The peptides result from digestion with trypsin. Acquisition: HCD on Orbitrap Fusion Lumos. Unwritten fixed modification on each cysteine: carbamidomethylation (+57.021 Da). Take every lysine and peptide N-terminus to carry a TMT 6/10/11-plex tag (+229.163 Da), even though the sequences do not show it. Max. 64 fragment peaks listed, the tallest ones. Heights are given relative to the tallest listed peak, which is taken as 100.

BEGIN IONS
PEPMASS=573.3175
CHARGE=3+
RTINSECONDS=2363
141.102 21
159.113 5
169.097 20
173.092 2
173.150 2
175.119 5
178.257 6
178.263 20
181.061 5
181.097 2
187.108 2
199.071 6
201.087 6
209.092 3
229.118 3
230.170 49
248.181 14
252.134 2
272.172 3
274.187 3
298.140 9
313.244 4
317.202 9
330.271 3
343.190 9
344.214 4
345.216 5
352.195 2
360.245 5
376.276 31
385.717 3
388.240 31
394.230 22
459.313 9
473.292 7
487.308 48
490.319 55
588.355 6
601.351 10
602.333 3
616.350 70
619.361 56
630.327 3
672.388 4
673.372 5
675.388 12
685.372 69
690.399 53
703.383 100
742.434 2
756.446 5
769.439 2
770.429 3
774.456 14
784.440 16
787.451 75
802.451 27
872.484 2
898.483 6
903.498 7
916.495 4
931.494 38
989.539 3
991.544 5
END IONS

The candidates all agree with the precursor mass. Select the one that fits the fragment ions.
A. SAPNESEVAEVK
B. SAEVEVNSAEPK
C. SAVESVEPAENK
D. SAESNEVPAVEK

Pick C, SAVESVEPAENK. Totals of matched b and y ions: 3 for A, 4 for B, 14 for C and 3 for D.

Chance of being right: 99%
Marked peaks:
141.102: int. PA-28
159.113: int. SV-28
169.097: int. PA
173.092: int. AE-28
187.108: int. SV
201.087: int. AE
229.118: int. VE
230.170: whole tag
298.140: int. EPA
317.202: b1
360.245: a2
376.276: y1
385.717: y5-17(2+)
388.240: b2
394.230: y5(2+)
459.313: a3
473.292: y2-17
487.308: b3
490.319: y2
588.355: a4
601.351: y3-18
602.333: y3-17
616.350: b4
619.361: y3
672.388: y4-18
673.372: y4-17
675.388: a5
685.372: b5-18
690.399: y4
703.383: b5
769.439: y5-18
770.429: y5-17
774.456: a6
784.440: b6-18
787.451: y5
802.451: b6
898.483: y6-18
903.498: a7
916.495: y6
931.494: b7